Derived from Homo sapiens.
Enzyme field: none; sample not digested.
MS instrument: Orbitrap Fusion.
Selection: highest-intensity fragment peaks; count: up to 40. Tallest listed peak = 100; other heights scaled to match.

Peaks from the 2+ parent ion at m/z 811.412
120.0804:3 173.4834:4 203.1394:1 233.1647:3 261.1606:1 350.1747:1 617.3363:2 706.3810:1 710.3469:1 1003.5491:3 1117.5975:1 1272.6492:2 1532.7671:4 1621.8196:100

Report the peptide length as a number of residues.
The peptide has 14 residues.

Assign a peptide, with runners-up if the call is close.
FLEDNPSLKDIM[Oxidation]LA, 99%

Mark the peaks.
| m/z | ion |
|---|---|
| 120.0804 | F immonium |
| 203.1394 | y2+ |
| 233.1647 | a2+ |
| 261.1606 | b2+ |
| 350.1747 | y3+ |
| 706.3810 | y6+ |
| 710.3469 | b12++ |
| 1003.5491 | y9+ |
| 1117.5975 | y10+ |
| 1272.6492 | b11+ |
| 1532.7671 | b13+ |
| 1621.8196 | precursor+ |